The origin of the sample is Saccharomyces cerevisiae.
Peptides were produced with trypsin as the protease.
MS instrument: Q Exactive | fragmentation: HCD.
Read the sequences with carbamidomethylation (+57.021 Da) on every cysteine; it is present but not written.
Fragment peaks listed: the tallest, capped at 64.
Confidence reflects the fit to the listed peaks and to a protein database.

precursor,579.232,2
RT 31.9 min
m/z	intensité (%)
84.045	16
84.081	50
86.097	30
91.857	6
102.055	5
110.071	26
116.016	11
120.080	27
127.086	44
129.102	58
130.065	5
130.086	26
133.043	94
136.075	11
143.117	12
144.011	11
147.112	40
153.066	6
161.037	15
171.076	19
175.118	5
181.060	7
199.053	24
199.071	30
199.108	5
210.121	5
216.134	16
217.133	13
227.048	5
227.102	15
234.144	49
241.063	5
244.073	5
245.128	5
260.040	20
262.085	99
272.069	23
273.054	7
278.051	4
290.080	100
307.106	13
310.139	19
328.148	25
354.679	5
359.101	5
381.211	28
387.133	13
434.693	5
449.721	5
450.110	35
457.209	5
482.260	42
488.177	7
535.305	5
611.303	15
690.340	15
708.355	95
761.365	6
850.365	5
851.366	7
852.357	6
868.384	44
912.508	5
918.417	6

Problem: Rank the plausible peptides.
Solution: CECPETFSK
Estimated probability: 0.99

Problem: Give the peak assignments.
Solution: 84.045 Imm-E-18; 84.081 Imm-K-17; 102.055 Imm-E; 120.080 Imm-F; 129.102 y1-18; 130.086 y1-17; 133.043 a1; 147.112 y1; 199.108 int PE-28; 216.134 y2-18; 227.102 int PE; 234.144 y2; 262.085 a2; 272.069 b2-18; 290.080 b2; 310.139 int PET-18; 328.148 int PET; 354.679 y6^2+; 381.211 y3; 387.133 int ECP; 434.693 y7^2+; 450.110 b3; 482.260 y4; 488.177 int CPET; 611.303 y5; 690.340 y6-18; 708.355 y6; 851.366 y7-17; 868.384 y7

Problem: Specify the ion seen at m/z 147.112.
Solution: Assignment for m/z 147.112: y1, i.e. the last residue (K), charge 1+.

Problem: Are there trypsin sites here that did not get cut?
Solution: Missed sites: 0.